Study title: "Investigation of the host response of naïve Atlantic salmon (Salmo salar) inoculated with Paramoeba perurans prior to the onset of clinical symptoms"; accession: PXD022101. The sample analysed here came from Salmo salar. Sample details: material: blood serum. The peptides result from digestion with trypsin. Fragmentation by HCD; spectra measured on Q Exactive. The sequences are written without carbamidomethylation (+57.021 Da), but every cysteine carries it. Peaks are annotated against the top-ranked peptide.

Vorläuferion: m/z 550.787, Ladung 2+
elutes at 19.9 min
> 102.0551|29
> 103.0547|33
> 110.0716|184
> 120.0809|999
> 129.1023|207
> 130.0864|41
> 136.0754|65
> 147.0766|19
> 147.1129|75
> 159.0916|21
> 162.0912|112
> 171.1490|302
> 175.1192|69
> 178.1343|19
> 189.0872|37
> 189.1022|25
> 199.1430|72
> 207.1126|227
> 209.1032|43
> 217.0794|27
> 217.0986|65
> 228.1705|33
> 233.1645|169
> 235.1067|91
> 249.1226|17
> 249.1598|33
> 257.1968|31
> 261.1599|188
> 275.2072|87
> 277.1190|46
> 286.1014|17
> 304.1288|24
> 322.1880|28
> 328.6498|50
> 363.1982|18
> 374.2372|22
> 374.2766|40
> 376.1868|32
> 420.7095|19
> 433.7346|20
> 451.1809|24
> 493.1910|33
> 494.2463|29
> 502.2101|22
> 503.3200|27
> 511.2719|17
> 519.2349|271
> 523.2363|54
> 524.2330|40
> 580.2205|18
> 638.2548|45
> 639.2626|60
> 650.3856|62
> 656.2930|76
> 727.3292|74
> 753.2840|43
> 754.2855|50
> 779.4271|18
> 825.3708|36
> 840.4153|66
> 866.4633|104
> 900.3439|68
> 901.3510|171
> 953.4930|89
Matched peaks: 147.1129 y1 +K, 275.2072 y2 +K, 374.2766 y3 +V, 503.3200 y4 +E, 650.3856 y5 +F, 779.4271 y6 +E, 866.4633 y7 +S, 433.7346 y7++, 953.4930 y8 +S, 235.1067 b2 +FS, 451.1809 b4 +SE, 129.1023 y1-H2O, 130.0864 y1-NH3, 257.1968 y2-H2O, 217.0986 b2-H2O, 304.1288 b3-H2O, 207.1126 a2, 376.1868 internal FEV, 493.1910 internal SEFE, 102.0551 immonium E, 120.0809 immonium F
What it could be: {"FSSEFEVKK": 0.99}
Modified residues: none
Formula: C51H77N11O16
Calculated monoisotopic mass: 1099.5550 Da
Protein: Venom factor isoform X1 (LOC106592053, A0ABM3DZ83)
Location: 262-270
Organism: Salmo salar
Precursor neutral mass: 1099.559 Da
Stretches of unproven order: none
Apparently also in the isolation window: LFLAHPSCR (2+), giving 175.1192 y1, 261.1599 b2, 519.2349 y4, 656.2930 y5, 727.3292 y6, 840.4153 y7